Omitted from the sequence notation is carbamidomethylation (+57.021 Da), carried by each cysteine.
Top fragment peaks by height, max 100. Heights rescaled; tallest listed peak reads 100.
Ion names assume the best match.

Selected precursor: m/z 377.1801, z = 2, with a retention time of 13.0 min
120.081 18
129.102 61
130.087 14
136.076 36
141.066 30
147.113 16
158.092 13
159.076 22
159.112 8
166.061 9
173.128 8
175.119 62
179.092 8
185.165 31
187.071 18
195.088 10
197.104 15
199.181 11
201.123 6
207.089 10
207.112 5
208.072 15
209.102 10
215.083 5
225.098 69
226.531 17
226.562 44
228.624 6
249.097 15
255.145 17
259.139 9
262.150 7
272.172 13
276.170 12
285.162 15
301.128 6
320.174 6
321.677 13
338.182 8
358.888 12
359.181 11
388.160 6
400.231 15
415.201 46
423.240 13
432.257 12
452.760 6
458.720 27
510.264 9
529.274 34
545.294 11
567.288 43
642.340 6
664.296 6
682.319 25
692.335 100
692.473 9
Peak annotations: y1 +R = 175.119; y2 +T = 276.170; y3 +F = 423.240; y4 +S = 510.264; y5 +G = 567.288; y6 +D = 682.319; b2 +AD = 187.071; y1-NH3 = 158.092; y2-NH3 = 259.139; y6-H2O = 664.296; a2 = 159.076; immonium F = 120.081
Sequence: ADGSFTR (99%)
Monoisotopic mass: 752.3453 Da; Precursor mass error: +0.4 ppm; Backbone bonds with an ion: 6 of 6; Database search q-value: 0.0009; Neutral mass: 752.346 Da; Order not shown by the fragments: none

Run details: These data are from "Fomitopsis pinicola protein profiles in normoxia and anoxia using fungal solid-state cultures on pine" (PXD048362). The sample was taken from Fomitopsis pinicola. The protease used was trypsin. The measurements were made on Orbitrap Exploris 480.